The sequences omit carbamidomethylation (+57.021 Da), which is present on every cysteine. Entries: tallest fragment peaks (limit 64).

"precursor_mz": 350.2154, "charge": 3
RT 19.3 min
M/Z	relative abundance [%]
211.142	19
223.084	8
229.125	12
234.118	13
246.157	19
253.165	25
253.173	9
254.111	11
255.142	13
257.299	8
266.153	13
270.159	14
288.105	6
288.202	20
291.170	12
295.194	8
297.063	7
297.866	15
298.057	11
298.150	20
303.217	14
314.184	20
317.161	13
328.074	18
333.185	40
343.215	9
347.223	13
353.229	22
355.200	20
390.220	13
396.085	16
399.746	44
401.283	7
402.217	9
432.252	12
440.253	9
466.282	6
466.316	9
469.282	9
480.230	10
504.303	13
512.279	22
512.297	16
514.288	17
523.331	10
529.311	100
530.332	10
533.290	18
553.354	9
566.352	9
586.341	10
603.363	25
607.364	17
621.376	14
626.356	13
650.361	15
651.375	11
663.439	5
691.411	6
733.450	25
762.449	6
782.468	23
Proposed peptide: LHLRPVSAR 99%
Modifications: none | Error: -5.5 ppm | Bonds covered: 6 of 8 | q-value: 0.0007 | Measured neutral mass: 1047.624 Da | Residues the ladder does not order: L1-H2, A8-R9
Fragment annotation:
  246.157 y2
  333.185 y3
  432.252 y4
  529.311 y5
  343.215 y6 2+
  399.746 y7 2+
  512.279 y5-NH3
  353.229 int RPV
  504.303 int HLRP

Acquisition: The analysed material came from Caulobacter vibrioides NA1000. Sample details: strain: NA1000; material: whole cells. The proteins underwent trypsin digestion. Tandem mass spectra were obtained on timsTOF Pro.